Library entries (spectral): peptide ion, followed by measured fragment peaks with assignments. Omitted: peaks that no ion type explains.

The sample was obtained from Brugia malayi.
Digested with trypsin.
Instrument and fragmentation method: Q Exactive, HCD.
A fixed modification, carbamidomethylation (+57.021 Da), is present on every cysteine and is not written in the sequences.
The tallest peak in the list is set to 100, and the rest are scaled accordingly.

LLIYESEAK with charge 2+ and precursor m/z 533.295
102.055 / 11 "immonium E",
129.102 / 38 "y1-H2O+",
130.086 / 25 "y1-NH3+",
136.076 / 60 "immonium Y",
147.113 / 25 "y1+",
189.087 / 8 "internal ES-CO",
199.071 / 13 "internal ES-H2O",
199.180 / 100 "a2+",
200.139 / 9 "y2-H2O+",
201.123 / 17 "y2-NH3+",
217.082 / 17 "internal ES",
218.150 / 26 "y2+",
227.175 / 53 "b2+",
249.159 / 18 "internal IY-CO",
265.118 / 11 "internal YE-CO",
277.154 / 8 "internal IY",
293.112 / 13 "internal YE",
329.181 / 13 "y3-H2O+",
434.224 / 18 "y4+",
563.265 / 13 "y5+",
726.328 / 52 "y6+",
839.412 / 77 "y7+",
952.496 / 10 "y8+"
Reliability: 99%